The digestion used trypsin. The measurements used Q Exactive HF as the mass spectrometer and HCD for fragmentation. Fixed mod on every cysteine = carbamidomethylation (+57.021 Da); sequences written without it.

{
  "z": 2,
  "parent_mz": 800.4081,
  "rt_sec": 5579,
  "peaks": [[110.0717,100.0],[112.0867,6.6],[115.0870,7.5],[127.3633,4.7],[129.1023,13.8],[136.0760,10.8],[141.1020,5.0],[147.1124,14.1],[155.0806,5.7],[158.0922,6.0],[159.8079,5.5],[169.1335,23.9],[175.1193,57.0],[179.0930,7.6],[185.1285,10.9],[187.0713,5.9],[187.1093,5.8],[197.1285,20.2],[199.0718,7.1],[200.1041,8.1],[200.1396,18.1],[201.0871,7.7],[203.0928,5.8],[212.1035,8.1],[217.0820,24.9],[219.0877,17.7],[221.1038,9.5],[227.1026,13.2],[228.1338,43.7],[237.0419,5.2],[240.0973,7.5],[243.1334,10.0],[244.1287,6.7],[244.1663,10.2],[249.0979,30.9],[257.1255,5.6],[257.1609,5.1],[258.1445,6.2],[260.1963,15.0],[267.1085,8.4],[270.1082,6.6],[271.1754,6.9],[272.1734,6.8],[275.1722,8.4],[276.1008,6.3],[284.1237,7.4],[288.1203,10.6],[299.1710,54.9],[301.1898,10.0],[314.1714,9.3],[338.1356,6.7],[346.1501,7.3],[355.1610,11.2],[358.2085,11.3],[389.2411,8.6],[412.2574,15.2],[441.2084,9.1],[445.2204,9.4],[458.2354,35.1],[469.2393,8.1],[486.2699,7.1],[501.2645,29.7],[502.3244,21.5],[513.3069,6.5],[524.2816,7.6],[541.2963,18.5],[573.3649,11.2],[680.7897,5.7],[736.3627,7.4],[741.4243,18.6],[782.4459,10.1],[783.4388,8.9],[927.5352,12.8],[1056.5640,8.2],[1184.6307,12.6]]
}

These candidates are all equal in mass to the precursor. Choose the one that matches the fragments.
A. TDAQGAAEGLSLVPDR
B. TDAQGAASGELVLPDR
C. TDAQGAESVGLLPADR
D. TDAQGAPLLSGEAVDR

C; TDAQGAESVGLLPADR. Count the b and y ions that match: 6 for A, 5 for B, 8 for C and 5 for D.

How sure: 99%
What each peak is:
- y1+, 175.1193
- y4+, 458.2354
- b2+, 217.0820
- y7+, 741.4243
- y9+, 927.5352
- y12+, 1184.6307
- b3+, 288.1203
- y4-NH3+, 441.2084
- y10+, 1056.5640
- internal PAD, 284.1237
- b2-H2O+, 199.0718
- internal SVG, 244.1287
- b3-H2O+, 270.1082
- imm. R-NH3, 112.0867
- y1-NH3+, 158.0922
- internal AQG, 257.1255